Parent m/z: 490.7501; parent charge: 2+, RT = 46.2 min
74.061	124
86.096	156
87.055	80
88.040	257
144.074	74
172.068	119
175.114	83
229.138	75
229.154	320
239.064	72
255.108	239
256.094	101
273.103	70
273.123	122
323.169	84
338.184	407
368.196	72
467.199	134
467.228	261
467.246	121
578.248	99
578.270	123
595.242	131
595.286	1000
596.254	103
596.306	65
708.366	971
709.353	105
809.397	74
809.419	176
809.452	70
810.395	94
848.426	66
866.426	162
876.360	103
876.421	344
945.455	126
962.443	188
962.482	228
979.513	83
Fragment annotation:
175.114: y1
338.184: y2
467.228: y3
595.286: y4
708.366: y5
809.419: y6
866.426: y7
172.068: b2
273.123: b3
578.248: y4-NH3
848.426: y7-H2O
255.108: b3-H2O
256.094: b3-NH3
368.196: b4-H2O
87.055: a1
144.074: a2
74.061: imm(T)
86.096: imm(L/I)
Leading candidate: NGTLQEYR [99%]
Modifications: none | Precursor error: +13.6 ppm | Explained intensity: 59% | Order not shown by the fragments: none

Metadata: Recorded for this sample: organism: Lactobacillus reuteri; strain: ATCC 23272; material: cell pellet; time: 60 h growth; medium: MRS broth, anaerobic. Peptides were produced with trypsin as the protease. Mass spectrometer: TripleTOF 5600.